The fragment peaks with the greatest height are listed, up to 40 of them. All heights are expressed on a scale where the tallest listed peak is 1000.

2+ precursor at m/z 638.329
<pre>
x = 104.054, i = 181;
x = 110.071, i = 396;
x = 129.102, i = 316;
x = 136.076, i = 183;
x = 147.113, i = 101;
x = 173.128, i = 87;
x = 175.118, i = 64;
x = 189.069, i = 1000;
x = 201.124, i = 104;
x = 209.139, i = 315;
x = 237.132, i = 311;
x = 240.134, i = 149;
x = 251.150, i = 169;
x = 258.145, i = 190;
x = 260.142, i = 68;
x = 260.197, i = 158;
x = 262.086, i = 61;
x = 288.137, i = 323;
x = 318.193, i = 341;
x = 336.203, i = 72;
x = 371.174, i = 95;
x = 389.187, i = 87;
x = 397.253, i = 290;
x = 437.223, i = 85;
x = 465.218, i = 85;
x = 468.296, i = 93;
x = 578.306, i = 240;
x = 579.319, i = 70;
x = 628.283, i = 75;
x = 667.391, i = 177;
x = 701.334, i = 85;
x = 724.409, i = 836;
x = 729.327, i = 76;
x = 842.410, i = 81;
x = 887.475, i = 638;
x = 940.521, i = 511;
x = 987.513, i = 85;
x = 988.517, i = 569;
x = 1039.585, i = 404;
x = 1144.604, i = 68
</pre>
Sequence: MGVTYGAQAHLK
P(correct): 0.99
Alternatives: -
Theoretical neutral mass: 1274.6441 Da
Explained intensity: 69%
Cleavages seen: 10 of 11
Protein: Sarcosine dehydrogenase, mitochondrial (SARDH, Q9UL12)
Measured neutral mass: 1274.643 Da
Order taken from the database: A7-Q8
Fragment ions: {"b2": 189.069, "y7": 724.409, "y8": 887.475, "y9": 988.517, "imm(H)": 110.071, "b3": 288.137, "y1-H2O": 129.102, "y3": 397.253, "GVT internal": 258.145, "imm(Y)": 136.076, "imm(M)": 104.054, "y6": 667.391, "HL internal": 251.150, "y2": 260.197, "GVT-H2O internal": 240.134, "VT internal": 201.124, "y1": 147.113, "b4-H2O": 371.174, "y4": 468.296, "VT-CO internal": 173.128, "b4": 389.187, "y5-NH3": 579.319, "a3": 260.142, "y11": 1144.604}

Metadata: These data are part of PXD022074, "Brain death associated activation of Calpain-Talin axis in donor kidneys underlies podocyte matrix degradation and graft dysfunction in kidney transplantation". Sample species: Homo sapiens. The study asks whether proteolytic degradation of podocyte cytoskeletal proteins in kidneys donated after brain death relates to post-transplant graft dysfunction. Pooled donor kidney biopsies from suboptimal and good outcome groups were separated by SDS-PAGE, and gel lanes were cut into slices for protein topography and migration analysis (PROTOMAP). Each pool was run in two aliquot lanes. Sample conditions: run type: fraction series; material: kidney cortex biopsy, pooled; fraction: gel slice 08. Digestion protease: trypsin. The mass spectrometer used for acquisition was Q Exactive HF.